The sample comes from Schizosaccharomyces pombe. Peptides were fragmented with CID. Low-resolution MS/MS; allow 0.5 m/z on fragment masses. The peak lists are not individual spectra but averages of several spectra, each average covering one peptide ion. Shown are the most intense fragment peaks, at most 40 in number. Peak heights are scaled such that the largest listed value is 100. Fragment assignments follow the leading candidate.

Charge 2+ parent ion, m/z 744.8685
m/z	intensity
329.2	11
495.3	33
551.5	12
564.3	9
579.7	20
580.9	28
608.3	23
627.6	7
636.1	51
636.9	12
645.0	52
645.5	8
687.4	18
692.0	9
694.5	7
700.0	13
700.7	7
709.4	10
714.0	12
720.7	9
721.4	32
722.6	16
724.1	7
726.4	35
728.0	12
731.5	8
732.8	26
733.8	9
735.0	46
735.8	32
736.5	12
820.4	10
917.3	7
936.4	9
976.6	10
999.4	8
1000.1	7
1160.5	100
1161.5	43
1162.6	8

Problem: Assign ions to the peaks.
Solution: y3 = 495.3, y4 = 608.3, y5 = 721.4, y6 = 820.4, y9 = 1160.5, y9++ = 580.9, y10++ = 645.0, y11++ = 694.5, b3 = 329.2, b9-H2O = 976.6, y5 isotope = 722.6, y9 isotope = 1161.5

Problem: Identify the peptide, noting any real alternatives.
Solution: TVQPQDVLLC[Carbamidomethyl]C[Carbamidomethyl]R
Chance of being right: 0.99

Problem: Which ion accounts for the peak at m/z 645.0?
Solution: The m/z 645.0 peak is y10++, meaning the last 10 residues (QPQDVLLCCR), charge 2+.

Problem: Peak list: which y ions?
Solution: y3, y4, y5, y6, y9, y10 and y11.